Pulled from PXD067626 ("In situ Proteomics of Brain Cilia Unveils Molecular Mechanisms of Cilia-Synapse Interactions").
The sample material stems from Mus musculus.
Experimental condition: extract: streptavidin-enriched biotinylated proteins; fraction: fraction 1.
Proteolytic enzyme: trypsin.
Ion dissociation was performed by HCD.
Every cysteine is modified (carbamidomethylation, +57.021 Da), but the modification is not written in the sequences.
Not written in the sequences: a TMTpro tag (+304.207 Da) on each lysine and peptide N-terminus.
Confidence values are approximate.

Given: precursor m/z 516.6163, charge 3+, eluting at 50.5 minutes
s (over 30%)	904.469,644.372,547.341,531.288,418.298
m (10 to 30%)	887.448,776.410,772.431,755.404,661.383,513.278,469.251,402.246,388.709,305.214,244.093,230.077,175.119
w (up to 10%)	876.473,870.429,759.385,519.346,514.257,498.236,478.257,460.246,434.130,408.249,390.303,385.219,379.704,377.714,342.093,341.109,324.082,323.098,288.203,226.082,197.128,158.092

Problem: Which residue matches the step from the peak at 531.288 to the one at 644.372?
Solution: The gap amounts to 113.084; the matching residue is leucine or isoleucine (L/I) at residue mass 113.084.

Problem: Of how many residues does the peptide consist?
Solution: The peptide has 10 residues.

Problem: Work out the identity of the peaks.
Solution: 531.29 is y4; 644.37 is y5; 418.30 is b1; 547.34 is b2; 904.47 is b5; 776.41 is b4; 661.38 is b3; 402.25 is y3; 513.28 is y4-H2O; 175.12 is y1; 755.40 is y6-NH3; 772.43 is y6; 244.09 is int(EN); 230.08 is int(ND); 305.21 is intact tag; 226.08 is int(EN-H2O); 390.30 is a1; 288.20 is y2; 377.71 is y6-H2O++; 759.39 is b4-NH3; 519.35 is a2; 158.09 is y1-NH3; 385.22 is y3-NH3; 870.43 is y7-NH3; 876.47 is a5; 514.26 is y4-NH3

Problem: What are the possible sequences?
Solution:
1) LENDQIENLR, probability 99%

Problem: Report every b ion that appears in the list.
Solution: b1, b2, b3, b4 and b5.

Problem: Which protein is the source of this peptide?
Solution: Methionine--tRNA ligase, cytoplasmic (Mars1, Q68FL6), residues 807 to 816.

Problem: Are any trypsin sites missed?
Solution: The peptide contains none.